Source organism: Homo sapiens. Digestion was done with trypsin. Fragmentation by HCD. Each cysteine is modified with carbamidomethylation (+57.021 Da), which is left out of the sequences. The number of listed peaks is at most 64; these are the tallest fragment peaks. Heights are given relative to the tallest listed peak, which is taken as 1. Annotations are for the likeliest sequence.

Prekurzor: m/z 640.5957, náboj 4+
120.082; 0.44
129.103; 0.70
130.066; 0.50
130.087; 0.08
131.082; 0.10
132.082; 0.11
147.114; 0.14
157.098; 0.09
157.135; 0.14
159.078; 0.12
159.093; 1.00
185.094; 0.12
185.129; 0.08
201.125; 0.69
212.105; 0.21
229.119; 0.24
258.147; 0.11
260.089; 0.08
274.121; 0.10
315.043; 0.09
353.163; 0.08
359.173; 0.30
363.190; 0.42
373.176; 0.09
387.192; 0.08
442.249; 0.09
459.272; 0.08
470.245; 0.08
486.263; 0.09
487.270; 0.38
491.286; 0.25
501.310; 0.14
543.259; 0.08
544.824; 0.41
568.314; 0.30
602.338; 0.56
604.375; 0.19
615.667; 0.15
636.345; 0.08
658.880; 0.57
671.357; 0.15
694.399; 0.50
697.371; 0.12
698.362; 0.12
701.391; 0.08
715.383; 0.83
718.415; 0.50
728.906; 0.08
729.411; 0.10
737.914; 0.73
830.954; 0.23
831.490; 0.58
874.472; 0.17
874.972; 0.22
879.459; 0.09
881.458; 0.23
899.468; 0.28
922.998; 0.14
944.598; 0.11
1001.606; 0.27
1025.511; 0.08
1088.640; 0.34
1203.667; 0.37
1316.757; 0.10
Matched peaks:
- 147.114: y1
- 363.190: y3
- 491.286: y4
- 604.375: y5
- 718.415: y6
- 1001.606: y9
- 501.310: y9 2+
- 1088.640: y10
- 544.824: y10 2+
- 1203.667: y11
- 602.338: y11 2+
- 1316.757: y12
- 658.880: y12 2+
- 694.399: y13 2+
- 737.914: y14 2+
- 830.954: y15 2+
- 874.472: y16 2+
- 922.998: y17 2+
- 615.667: y17 3+
- 229.119: b2
- 568.314: b5
- 715.383: b6
- 899.468: b8
- 129.103: y1-H2O
- 130.087: y1-NH3
- 258.147: y2-H2O
- 701.391: y6-NH3
- 728.906: y14-H2O 2+
- 697.371: b6-H2O
- 698.362: b6-NH3
- 881.458: b8-H2O
- 201.125: a2
- 636.345: p-NH3 4+
- 131.082: SA-CO internal
- 157.098: PS-CO internal
- 157.135: AL-CO internal
- 159.078: SA internal
- 185.094: PS internal
- 185.129: AL internal
- 212.105: PN internal
- 260.089: DSG internal
- 274.121: SW internal
- 359.173: PNF internal
- 373.176: LDSG internal
- 387.192: SALD internal
- 487.270: KPNF internal
- 543.259: PNFPS internal
- 120.082: immonium F
- 159.093: immonium W
- 729.411: y14-H2O 2+ iso1
- 874.972: y16 2+ iso1
Proposed peptides:
1. DIKPNFPSWSALDSGLLNLKSEK | 99%
Mods: none
Calculated monoisotopic mass: 2558.3381 Da
Backbone bonds with an ion: 16 of 22
Species: Homo sapiens
Residues whose order the peaks leave open: D1-I2, K3-N5, G15-L17, S21-E22